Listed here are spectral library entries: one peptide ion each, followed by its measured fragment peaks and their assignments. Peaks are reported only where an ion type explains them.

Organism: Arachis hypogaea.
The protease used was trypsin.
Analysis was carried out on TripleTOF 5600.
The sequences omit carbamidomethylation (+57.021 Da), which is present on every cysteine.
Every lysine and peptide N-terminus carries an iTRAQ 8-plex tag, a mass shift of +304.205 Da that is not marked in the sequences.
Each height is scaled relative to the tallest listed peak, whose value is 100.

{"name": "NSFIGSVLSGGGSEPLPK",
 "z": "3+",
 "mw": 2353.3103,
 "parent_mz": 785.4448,
 "mzs": [419.263, 488.269, 506.279, 530.357, 548.367, 625.360, 635.336, 653.343, 661.448, 758.497, 766.437, 823.471, 892.486, 893.466, 910.488, 991.543],
 "intensities": [34, 17, 31, 13, 100, 19, 13, 30, 11, 46, 33, 25, 24, 20, 16, 22],
 "ann": ["b1", "b2-H2O", "b2", "y2-H2O", "y2", "a3", "b3-H2O", "b3", "y3", "y4", "b4", "b5", "b6-H2O", "b6-NH3", "b6", "b7-H2O"]}
Confidence: near certain, 99%

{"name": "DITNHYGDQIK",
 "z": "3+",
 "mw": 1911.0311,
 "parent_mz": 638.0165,
 "mzs": [110.071, 136.074, 392.247, 420.233, 451.326, 533.330, 564.404, 692.458, 748.404, 807.490, 864.504, 867.473, 885.464, 1027.585, 1105.553],
 "intensities": [100, 47, 29, 66, 52, 40, 52, 38, 71, 23, 28, 25, 62, 19, 26],
 "ann": ["imm(H)", "imm(Y)", "a1", "b1", "y1", "b2", "y2", "y3", "b4", "y4", "y5", "b5-H2O", "b5", "y6", "b7"]}
Confidence: near certain, 99%